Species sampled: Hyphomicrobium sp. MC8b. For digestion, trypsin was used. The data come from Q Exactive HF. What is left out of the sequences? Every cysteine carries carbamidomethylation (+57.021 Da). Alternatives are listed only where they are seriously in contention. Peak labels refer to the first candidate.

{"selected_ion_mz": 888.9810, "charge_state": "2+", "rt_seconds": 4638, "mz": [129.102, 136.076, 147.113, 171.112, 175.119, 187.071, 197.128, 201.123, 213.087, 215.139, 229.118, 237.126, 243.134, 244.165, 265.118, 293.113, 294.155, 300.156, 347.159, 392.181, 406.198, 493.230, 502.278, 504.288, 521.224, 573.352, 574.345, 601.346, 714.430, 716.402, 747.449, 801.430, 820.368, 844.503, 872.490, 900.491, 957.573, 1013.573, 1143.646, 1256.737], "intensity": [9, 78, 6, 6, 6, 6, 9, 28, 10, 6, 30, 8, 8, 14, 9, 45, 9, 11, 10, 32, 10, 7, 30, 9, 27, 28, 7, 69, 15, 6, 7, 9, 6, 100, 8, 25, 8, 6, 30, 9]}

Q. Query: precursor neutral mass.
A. Subtract 1.00728 from the m/z and multiply the result by 2: 1775.947 Da.

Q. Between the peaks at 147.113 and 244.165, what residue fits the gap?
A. Gap 97.052: proline (P), residue mass 97.053.

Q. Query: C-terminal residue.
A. It is lysine (K).

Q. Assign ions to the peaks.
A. 147.113 is y1, 244.165 is y2, 747.449 is y7, 844.503 is y8, 1143.646 is y11, 1256.737 is y12, 229.118 is b2, 392.181 is b3, 521.224 is b4, 820.368 is b7, 129.102 is y1-H2O, 201.123 is a2, 493.230 is a4, 171.112 is IG internal, 187.071 is GE internal, 197.128 is VP internal, 215.139 is EI-CO internal, 243.134 is EI internal, 265.118 is YE-CO internal, 293.113 is YE internal, 294.155 is GHV internal, 300.156 is EIG internal, 406.198 is LYE internal, 502.278 is PPLGH internal, 601.346 is PPLGHV internal, 136.076 is imm Y

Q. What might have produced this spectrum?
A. DLYEIGEIPPLGHVPK
P(correct): 99%